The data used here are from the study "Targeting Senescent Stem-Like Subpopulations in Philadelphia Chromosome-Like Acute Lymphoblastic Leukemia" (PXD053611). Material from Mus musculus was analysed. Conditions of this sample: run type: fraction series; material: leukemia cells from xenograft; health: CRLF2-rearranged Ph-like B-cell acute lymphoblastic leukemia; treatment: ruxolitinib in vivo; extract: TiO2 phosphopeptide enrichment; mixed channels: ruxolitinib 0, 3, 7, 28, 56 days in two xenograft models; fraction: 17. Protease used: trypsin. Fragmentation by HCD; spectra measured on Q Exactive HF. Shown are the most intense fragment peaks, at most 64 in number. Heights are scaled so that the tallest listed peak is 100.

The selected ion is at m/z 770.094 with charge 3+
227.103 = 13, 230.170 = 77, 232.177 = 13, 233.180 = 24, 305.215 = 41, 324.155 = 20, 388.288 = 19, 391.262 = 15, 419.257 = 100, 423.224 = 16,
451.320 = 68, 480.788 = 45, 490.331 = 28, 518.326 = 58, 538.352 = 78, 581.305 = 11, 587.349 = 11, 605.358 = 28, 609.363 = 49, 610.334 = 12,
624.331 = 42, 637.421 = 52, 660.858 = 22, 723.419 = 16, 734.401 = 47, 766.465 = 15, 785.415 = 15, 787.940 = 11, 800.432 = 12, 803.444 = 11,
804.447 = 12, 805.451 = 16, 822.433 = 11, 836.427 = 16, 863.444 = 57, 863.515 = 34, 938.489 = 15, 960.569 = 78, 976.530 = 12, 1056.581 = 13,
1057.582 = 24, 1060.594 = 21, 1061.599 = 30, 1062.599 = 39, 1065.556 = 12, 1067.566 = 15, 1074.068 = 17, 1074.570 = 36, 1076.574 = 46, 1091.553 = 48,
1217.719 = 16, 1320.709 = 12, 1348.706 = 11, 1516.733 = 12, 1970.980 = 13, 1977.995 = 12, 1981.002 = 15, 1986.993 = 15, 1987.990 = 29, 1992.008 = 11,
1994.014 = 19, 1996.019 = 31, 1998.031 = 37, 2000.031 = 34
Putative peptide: (tmtpro)-NVSEELDRTPPEVSK(tmtpro)
Match confidence: almost certain, 99%
Bonds covered: 14 of 14
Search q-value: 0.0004
Protein: Splicing factor 3B subunit 3 (Sf3b3, Q921M3)
Precursor neutral mass: 2307.260 Da
Stretches of unproven order: none
Assignments:
227.103 = 13 = PE internal, 230.170 = 77 = unknown, 232.177 = 13 = unknown, 233.180 = 24 = unknown, 305.215 = 41 = whole tag, 324.155 = 20 = PPE internal, 388.288 = 19 = unknown, 391.262 = 15 = a1, 419.257 = 100 = b1, 423.224 = 16 = PPEV internal,
451.320 = 68 = y1, 480.788 = 45 = y6^2+, 490.331 = 28 = a2, 518.326 = 58 = b2, 538.352 = 78 = y2, 581.305 = 11 = unknown, 587.349 = 11 = b3-H2O, 605.358 = 28 = b3, 609.363 = 49 = y8^2+, 610.334 = 12 = unknown,
624.331 = 42 = b8^2+, 637.421 = 52 = y3, 660.858 = 22 = unknown, 723.419 = 16 = y10^2+, 734.401 = 47 = b4, 766.465 = 15 = y4, 785.415 = 15 = unknown, 787.940 = 11 = y11^2+, 800.432 = 12 = unknown, 803.444 = 11 = unknown,
804.447 = 12 = unknown, 805.451 = 16 = unknown, 822.433 = 11 = unknown, 836.427 = 16 = b12^2+, 863.444 = 57 = b5, 863.515 = 34 = y5, 938.489 = 15 = unknown, 960.569 = 78 = y6, 976.530 = 12 = b6, 1056.581 = 13 = unknown,
1057.582 = 24 = unknown, 1060.594 = 21 = unknown, 1061.599 = 30 = unknown, 1062.599 = 39 = unknown, 1065.556 = 12 = unknown, 1067.566 = 15 = unknown, 1074.068 = 17 = unknown, 1074.570 = 36 = unknown, 1076.574 = 46 = unknown, 1091.553 = 48 = b7,
1217.719 = 16 = y8, 1320.709 = 12 = a9, 1348.706 = 11 = b9, 1516.733 = 12 = unknown, 1970.980 = 13 = unknown, 1977.995 = 12 = unknown, 1981.002 = 15 = unknown, 1986.993 = 15 = unknown, 1987.990 = 29 = unknown, 1992.008 = 11 = unknown,
1994.014 = 19 = unknown, 1996.019 = 31 = unknown, 1998.031 = 37 = unknown, 2000.031 = 34 = unknown